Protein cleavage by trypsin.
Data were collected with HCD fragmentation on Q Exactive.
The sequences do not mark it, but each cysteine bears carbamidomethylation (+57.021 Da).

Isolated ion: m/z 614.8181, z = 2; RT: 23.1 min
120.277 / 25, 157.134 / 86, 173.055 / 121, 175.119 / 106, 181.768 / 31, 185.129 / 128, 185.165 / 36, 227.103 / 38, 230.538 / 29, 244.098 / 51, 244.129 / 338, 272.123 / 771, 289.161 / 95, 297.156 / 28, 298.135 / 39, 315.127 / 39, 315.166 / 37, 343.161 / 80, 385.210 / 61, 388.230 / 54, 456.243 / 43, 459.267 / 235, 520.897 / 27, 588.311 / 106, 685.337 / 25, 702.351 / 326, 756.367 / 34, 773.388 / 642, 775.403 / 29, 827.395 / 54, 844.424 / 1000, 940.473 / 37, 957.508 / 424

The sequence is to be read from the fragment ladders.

Neutral mass 1227.622 Da (precursor m/z 614.8181, 2+).

y ions: C-terminus first, starting mass water plus a proton (19.018):
y1 175.119: +156.101 = R
y2 289.161: +114.042 = N
y3 388.230: +99.069 = V
y4 459.267: +71.037 = A
y5 588.311: +129.044 = E
y6 702.351: +114.040 = N
y7 773.388: +71.037 = A
y8 844.424: +71.036 = A
y9 957.508: +113.084 = L/I
Last y -> MH+ (whole peptide): 271.12 = a gap, perhaps D + R

b series | from N-terminus | start H+ (1.007):
b2 173.055: +172.048 = a gap, perhaps D + G
b3 272.123: +99.068 = V
b4 385.210: +113.087 = L/I
b5 456.243: +71.033 = A
b? 940.473: +484.230 = an unread stretch
Taking water and the last b ion from MH+ leaves 270.15 = a gap, perhaps N + R

Result: (172.048 Da)VLAANEAVNR, incomplete where a mass is shown. Leu and Ile weigh the same, so both are written L.

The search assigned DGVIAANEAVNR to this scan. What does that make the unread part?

DG weighs 172.048, for the gap of 172.048.
Peptide mass: 1227.621 Da (calculated).

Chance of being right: 0.99
Assignments: {"IA-CO internal": 157.134, "b2": 173.055, "y1": 175.119, "IA internal": 185.129, "a3": 244.129, "b3": 272.123, "y2": 289.161, "ANE internal": 315.127, "b4": 385.210, "y3": 388.230, "b5": 456.243, "y4": 459.267, "y5": 588.311, "y6": 702.351, "y7-NH3": 756.367, "y7": 773.388, "y8-NH3": 827.395, "y8": 844.424, "b10": 940.473, "y9": 957.508}